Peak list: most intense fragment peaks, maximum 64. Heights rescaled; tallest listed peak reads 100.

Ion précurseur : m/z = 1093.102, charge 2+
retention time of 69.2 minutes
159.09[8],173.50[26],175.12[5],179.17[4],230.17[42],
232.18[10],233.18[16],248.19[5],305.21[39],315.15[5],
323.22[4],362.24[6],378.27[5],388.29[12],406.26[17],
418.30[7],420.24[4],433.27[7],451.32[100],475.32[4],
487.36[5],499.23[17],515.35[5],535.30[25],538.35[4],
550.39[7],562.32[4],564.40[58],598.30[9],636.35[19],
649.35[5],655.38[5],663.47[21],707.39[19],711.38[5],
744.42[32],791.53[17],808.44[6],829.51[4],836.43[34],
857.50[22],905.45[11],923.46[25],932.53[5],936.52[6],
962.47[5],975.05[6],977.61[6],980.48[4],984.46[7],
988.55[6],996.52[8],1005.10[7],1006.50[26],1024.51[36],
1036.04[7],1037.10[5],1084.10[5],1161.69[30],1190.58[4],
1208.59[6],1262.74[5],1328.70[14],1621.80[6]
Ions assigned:
y1 451.32
y2 564.40
y3 663.47
y4 791.53
y5 977.61
y7 1161.69
y8 1262.74
b1 406.26
b2 535.30
b3 636.35
b4 707.39
b5 836.43
b6 923.46
b7 1024.51
b9 1208.59
b12 1621.80
b6-H2O 905.45
b7-H2O 1006.50
b9-H2O 1190.58
a1 378.27
a5 808.44
a7 996.52
precursor-H2O++ 1084.10
int(WQ) 315.15
int(PSWQ) 499.23
int(PSWQV) 598.30
int(PSWQVL) 711.38
imm. W 159.09
intact tag 305.21
Ranked matches:
1. (+304.21)-TETAESTPSWQVLK(+304.21): secure, 99%
Monoisotopic mass: 2184.1923 Da
Share of listed intensity explained: 64%
Neutral mass: 2184.189 Da

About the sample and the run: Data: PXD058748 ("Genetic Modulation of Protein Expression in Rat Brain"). The biological material was derived from Rattus norvegicus. The sample: material: whole brain. The protease here was trypsin. Precursors were fragmented using HCD; instrument: Orbitrap Fusion.